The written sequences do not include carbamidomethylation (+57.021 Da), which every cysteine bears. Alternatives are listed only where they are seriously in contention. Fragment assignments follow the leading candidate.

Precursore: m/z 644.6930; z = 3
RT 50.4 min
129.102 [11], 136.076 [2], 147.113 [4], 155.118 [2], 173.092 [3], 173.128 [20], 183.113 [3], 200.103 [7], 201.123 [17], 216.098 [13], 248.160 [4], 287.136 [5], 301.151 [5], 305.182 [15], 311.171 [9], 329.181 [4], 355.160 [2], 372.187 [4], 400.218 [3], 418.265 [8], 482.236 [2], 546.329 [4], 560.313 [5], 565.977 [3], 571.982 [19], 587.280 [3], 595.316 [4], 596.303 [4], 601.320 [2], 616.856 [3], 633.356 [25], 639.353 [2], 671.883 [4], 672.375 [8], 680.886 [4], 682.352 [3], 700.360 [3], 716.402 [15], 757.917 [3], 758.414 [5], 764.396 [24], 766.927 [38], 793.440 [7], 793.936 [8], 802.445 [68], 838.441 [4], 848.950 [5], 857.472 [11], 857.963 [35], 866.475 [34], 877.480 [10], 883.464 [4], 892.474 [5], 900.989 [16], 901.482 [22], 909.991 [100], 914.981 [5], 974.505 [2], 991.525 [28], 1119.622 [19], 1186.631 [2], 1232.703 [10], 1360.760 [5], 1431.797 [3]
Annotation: 129.102 y1-H2O, 147.113 y1, 173.092 AT internal, 173.128 a2, 183.113 b2-H2O, 200.103 QA internal, 201.123 b2, 216.098 SQ internal, 248.160 y2, 287.136 SQA internal, 301.151 QAT internal, 305.182 y3, 311.171 b3-H2O, 329.181 b3, 372.187 QATA internal, 400.218 b4, 418.265 y4, 546.329 y5, 560.313 y10^2, 616.856 y11^2, 633.356 y6, 671.883 y12-H2O^2, 672.375 y12-NH3^2, 680.886 y12^2, 682.352 b7-H2O, 700.360 b7, 716.402 y13^2, 758.414 y14-NH3^2, 764.396 y7, 766.927 y14^2, 793.440 y15-H2O^2, 793.936 y15-NH3^2, 802.445 y15^2, 857.472 y16-H2O^2, 857.963 y16-NH3^2, 866.475 y16^2, 877.480 y8, 900.989 y17-H2O^2, 901.482 y17-NH3^2, 909.991 y17^2, 974.505 y9-NH3, 991.525 y9, 1119.622 y10, 1232.703 y11, 1360.760 y12, 1431.797 y13
Candidates:
  ISQATAQIKNLMSQLGTK (99%)
Modifications: none; Molecular formula: C82H146N24O27S; Precursor error: +3.2 ppm; Matched intensity: 90%; Backbone bonds with an ion: 17 of 17; Order not fixed by the main ion series: none

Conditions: The specimen is from Homo sapiens. Digestion was done with trypsin. The fragmentation method was HCD.